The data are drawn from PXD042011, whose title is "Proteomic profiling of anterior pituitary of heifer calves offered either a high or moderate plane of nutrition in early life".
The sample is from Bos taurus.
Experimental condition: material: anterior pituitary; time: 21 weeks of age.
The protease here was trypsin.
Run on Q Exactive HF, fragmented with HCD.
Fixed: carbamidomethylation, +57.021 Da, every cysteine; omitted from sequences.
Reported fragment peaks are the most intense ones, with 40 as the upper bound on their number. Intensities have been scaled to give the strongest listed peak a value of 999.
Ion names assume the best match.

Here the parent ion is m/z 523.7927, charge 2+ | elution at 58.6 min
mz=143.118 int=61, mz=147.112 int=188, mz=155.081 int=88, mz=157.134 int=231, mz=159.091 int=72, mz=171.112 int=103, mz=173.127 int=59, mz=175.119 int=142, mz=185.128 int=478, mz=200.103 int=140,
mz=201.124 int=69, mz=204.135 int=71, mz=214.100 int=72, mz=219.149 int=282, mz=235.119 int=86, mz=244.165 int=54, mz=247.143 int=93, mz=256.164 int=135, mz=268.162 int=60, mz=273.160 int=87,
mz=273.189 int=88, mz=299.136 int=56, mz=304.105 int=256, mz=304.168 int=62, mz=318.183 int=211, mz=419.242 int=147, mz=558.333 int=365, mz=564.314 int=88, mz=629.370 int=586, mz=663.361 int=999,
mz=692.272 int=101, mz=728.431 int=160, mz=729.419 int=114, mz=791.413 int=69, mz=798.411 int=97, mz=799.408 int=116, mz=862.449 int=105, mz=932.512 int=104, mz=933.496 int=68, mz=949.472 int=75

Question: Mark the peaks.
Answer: 663.361: y5, 185.128: b2, 157.134: a2, 419.242: y3, 175.119: y1, 256.164: b3, 862.449: y7, 791.413: y6, 933.496: y8

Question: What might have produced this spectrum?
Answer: LAAQPFPFR (high)

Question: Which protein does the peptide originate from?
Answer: TRPM8 channel-associated factor 2 (TCAF2, A6QLU7), residues 700 to 708.

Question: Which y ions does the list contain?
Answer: y1, y3, y5, y6, y7 and y8.

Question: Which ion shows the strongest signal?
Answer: At m/z 663.361: y5, corresponding to the last 5 residues (PFPFR), charge 1+.

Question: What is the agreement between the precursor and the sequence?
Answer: The calculated m/z equals 523.7927; accordingly, the error equals -0.1 ppm.